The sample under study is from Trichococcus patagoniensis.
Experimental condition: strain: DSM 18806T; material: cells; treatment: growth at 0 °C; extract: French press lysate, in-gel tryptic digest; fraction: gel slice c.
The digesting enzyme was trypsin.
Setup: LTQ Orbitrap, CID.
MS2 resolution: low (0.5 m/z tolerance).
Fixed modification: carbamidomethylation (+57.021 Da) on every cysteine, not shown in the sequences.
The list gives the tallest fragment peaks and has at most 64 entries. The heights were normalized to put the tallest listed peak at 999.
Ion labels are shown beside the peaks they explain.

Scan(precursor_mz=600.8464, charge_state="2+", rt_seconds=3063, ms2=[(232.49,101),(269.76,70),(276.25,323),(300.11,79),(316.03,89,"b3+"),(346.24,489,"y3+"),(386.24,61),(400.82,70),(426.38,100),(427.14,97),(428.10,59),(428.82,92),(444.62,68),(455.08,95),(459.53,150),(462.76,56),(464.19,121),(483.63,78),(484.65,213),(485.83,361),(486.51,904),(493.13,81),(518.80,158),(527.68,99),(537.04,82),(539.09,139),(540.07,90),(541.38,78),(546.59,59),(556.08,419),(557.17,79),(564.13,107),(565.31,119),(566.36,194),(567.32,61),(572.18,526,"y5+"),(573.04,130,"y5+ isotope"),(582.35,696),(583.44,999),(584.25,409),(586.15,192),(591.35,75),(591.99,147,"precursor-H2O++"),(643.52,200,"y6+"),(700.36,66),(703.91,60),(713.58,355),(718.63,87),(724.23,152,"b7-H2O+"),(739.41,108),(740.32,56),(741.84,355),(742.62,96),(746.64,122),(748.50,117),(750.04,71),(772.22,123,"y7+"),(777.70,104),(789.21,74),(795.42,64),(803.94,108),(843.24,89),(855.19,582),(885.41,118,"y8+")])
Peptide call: MAILEAILNGR
Confidence: confident
Other possibilities: none
Modified residues: none | Precursor mass error: +7.2 ppm | Matched intensity: 17% | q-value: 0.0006 | Protein match: Aspartate carbamoyltransferase (pyrB, A0A2T5IL26) | Protein's organism: Trichococcus patagoniensis | Measured neutral mass: 1199.678 Da | Residues the ladder does not order: M1-I3, N9-R11